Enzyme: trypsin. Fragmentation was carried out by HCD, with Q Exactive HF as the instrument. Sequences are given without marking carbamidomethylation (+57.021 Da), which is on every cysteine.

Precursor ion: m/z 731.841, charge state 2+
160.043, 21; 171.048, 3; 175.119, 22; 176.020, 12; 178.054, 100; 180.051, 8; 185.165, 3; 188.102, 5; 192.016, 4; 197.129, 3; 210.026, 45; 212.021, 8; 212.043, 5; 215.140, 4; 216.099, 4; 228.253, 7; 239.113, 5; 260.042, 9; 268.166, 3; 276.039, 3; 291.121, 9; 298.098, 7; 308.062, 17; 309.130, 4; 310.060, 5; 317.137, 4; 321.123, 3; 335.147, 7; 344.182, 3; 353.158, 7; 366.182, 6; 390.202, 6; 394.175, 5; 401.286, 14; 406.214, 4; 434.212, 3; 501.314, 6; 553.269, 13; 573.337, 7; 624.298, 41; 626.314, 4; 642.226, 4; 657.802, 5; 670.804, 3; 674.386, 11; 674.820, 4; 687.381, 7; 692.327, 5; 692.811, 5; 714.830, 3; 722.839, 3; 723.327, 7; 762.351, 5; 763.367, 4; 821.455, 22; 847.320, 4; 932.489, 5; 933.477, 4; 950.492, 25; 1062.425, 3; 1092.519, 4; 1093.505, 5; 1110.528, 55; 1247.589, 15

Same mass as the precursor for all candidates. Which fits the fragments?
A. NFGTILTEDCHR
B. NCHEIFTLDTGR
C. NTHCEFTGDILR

C, i.e. NTHCEFTGDILR.

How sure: 0.99
Marked peaks:
ion	m/z
y1	175.119
a2	188.102
b2	216.099
TH internal	239.113
HC internal	298.098
b3-H2O	335.147
b3	353.158
y3	401.286
y5	573.337
y10++	624.298
b5	642.226
y6	674.386
y11++	674.820
parent-H2O++	722.839
parent-NH3++	723.327
y7	821.455
y8-H2O	932.489
y8-NH3	933.477
y8	950.492
y9-H2O	1092.519
y9-NH3	1093.505
y9	1110.528
y10	1247.589